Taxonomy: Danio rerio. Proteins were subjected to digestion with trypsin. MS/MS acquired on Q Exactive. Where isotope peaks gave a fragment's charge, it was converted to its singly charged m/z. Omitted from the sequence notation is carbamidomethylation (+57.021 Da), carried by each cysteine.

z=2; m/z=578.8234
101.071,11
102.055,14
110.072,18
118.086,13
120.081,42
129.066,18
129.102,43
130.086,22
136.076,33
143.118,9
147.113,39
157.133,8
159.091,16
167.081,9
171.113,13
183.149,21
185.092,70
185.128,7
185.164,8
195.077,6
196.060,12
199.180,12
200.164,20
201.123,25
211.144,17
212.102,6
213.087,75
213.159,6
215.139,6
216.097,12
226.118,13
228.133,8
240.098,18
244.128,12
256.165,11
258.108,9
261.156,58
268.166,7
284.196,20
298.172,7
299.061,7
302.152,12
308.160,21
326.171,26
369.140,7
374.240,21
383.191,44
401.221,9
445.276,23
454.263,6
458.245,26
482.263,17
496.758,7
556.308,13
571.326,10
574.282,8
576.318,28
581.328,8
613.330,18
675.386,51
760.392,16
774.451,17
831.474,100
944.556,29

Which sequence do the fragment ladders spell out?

A precursor at m/z 578.8234 with charge 2+ means a neutral mass of 1155.632 Da.

y ions: C-terminus first, starting mass water plus a proton (19.018):
y1 147.113: +128.095 = K
y2 261.156: +114.043 = N
y3 374.240: +113.084 = L/I
y4 445.276: +71.036 = A
y5 576.318: +131.042 = M
y6 675.386: +99.068 = V
y7 774.451: +99.065 = V
y8 831.474: +57.023 = G
y9 944.556: +113.082 = L/I
From the final y ion to the whole peptide (MH+): 212.08 = a gap that fits D + P (order open)

b ions in order from the N-terminus, measured from a proton (1.007):
b2 213.087: +212.080 = a gap that fits D + P (order open)
b3 326.171: +113.084 = L/I
b4 383.191: +57.020 = G
b5 482.263: +99.072 = V
b6 581.328: +99.065 = V

The steps fix [gap 212.080]LGVVMALNK, where a mass stands for residues that they leave open. Mass does not tell L from I, so L stands for either.

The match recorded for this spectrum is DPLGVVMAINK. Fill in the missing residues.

- DP: calculated 212.080, observed 212.080
The whole peptide comes to 1155.632 Da, against 1155.632 measured.

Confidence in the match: 99%
Ions assigned:
  147.113 y1
  261.156 y2
  374.240 y3
  445.276 y4
  576.318 y5
  675.386 y6
  774.451 y7
  831.474 y8
  944.556 y9
  213.087 b2
  326.171 b3
  383.191 b4
  482.263 b5
  581.328 b6
  129.102 y1-H2O
  130.086 y1-NH3
  244.128 y2-NH3
  195.077 b2-H2O
  308.160 b3-H2O
  185.092 a2
  298.172 a3
  454.263 a5
  143.118 internal LG-CO
  157.133 internal AI-CO
  171.113 internal LG
  183.149 internal PL-CO
  185.128 internal AI
  211.144 internal PL
  228.133 internal IN
  256.165 internal GVV
  268.166 internal PLG
  302.152 internal VMA
  401.221 internal VVMA